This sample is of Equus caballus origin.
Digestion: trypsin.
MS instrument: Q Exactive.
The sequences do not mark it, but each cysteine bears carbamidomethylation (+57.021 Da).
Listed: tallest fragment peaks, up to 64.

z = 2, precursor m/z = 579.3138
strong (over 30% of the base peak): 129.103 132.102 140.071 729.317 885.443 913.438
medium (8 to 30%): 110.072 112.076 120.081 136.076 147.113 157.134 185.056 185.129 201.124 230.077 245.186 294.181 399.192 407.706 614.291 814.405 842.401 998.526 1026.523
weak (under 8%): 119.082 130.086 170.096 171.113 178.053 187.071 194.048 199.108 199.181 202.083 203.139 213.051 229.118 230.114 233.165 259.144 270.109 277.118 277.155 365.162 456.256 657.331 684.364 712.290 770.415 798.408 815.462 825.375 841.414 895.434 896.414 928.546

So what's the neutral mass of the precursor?
1156.613 Da, where the mass equals 2 times (m/z − 1.00728).

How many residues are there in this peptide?
The peptide is 10 residues long.

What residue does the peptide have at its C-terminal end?
L/I, leucine or isoleucine.

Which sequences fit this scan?
DNLDRDIALL, almost certain, 99%

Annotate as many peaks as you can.
132.10: y1 | 157.13: internal-IA-CO | 185.13: internal-IA | 201.12: internal-LD-CO | 202.08: a2 | 213.05: b2-NH3 | 229.12: internal-LD | 230.08: b2 | 245.19: y2 | 365.16: b6 2+ | 456.26: internal-RDIA | 614.29: b5 | 712.29: b6-NH3 | 729.32: b6 | 814.41: a7 | 815.46: y7 | 825.38: b7-NH3 | 842.40: b7 | 885.44: a8 | 895.43: b8-H2O | 896.41: b8-NH3 | 913.44: b8 | 928.55: y8 | 998.53: a9 | 1026.52: b9

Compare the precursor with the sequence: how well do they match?
The m/z calculates to 579.3117, so the error is +3.7 ppm.